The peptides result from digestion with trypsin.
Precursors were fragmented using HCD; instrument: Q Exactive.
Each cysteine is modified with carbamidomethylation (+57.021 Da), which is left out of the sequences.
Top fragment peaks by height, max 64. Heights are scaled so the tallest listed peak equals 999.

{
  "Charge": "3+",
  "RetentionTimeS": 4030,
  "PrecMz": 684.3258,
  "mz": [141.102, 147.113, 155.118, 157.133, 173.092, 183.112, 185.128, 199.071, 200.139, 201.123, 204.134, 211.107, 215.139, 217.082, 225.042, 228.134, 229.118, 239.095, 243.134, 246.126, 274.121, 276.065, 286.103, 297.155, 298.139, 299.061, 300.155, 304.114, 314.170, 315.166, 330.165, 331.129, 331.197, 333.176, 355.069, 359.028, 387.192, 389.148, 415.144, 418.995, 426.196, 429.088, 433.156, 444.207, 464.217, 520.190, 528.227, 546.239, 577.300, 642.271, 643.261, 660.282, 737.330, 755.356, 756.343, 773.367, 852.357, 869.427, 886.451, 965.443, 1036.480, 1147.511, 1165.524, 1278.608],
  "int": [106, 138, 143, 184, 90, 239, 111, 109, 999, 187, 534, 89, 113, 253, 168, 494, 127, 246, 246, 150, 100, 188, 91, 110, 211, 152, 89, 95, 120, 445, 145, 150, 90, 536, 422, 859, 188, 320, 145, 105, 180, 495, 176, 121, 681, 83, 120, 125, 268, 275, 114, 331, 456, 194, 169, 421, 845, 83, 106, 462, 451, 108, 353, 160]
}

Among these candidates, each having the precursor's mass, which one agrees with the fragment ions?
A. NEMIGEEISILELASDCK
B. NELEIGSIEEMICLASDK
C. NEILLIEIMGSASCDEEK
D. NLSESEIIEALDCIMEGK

(D)
The matched b and y ions number 1 for A, 1 for B, 1 for C and 17 for D.

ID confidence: 0.99
Annotation: 147.113 is y1, 204.134 is y2, 333.176 is y3, 464.217 is y4, 577.300 is y5, 737.330 is y6, 852.357 is y7, 965.443 is y8, 1036.480 is y9, 1165.524 is y10, 1278.608 is y11, 228.134 is b2, 315.166 is b3, 444.207 is b4, 660.282 is b6, 773.367 is b7, 886.451 is b8, 1147.511 is y10-H2O, 211.107 is b2-NH3, 297.155 is b3-H2O, 298.139 is b3-NH3, 426.196 is b4-H2O, 642.271 is b6-H2O, 643.261 is b6-NH3, 755.356 is b7-H2O, 756.343 is b7-NH3, 869.427 is b8-NH3, 200.139 is a2, 157.133 is internal-AL-CO, 183.112 is internal-LS-H2O, 185.128 is internal-AL, 199.071 is internal-SE-H2O, 201.123 is internal-LS, 215.139 is internal-EI-CO, 217.082 is internal-SE, 229.118 is internal-LD, 243.134 is internal-EI, 246.126 is internal-CI-CO, 274.121 is internal-CI, 276.065 is internal-DC, 286.103 is internal-SES-H2O, 300.155 is internal-ALD, 304.114 is internal-SES, 314.170 is internal-IEA, 330.165 is internal-LSE, 389.148 is internal-LDC, 433.156 is internal-SESE, 520.190 is internal-DCIM